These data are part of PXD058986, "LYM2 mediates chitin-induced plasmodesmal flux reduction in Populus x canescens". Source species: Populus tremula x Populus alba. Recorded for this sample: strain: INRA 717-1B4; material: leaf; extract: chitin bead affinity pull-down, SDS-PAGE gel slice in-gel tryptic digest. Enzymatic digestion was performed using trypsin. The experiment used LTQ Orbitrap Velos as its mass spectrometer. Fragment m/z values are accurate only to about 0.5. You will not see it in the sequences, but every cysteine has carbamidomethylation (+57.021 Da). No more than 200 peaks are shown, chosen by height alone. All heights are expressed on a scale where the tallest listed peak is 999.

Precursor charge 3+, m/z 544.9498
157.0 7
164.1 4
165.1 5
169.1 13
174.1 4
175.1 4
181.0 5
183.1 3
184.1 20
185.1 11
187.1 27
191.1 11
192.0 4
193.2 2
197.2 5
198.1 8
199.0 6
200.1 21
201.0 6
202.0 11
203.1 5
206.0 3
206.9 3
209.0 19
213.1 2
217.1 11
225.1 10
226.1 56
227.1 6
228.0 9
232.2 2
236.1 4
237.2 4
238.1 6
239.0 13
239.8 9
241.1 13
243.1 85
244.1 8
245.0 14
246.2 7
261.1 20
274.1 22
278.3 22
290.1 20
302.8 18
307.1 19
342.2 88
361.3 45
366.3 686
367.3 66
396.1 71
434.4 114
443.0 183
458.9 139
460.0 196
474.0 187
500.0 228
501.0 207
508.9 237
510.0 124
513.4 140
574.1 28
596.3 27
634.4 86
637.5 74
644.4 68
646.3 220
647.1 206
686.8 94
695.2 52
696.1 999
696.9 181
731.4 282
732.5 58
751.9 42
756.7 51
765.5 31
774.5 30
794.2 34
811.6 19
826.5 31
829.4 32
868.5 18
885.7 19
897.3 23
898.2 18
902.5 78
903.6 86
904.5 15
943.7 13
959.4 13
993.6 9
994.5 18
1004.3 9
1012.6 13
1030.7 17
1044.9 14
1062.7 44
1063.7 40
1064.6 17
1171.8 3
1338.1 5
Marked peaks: 361.3 -> y3, 274.1 -> y5(2+), 634.4 -> y6, 731.4 -> y7, 366.3 -> y7(2+), 1062.7 -> y10, 646.3 -> y12(2+), 696.1 -> y13(2+), 243.1 -> b2, 342.2 -> b3, 902.5 -> b8, 226.1 -> b2-NH3, 443.0 -> b8-H2O(2+), 686.8 -> b13(2+) or y13-H2O(2+), 732.5 -> y7 isotope
Possible peptides:
1) NQVTKPYAPSADVSR (0.99)
Modified residues: none
Monoisotopic mass: 1631.8267 Da
Precursor mass error: +0.5 ppm
Observed mass: 1631.828 Da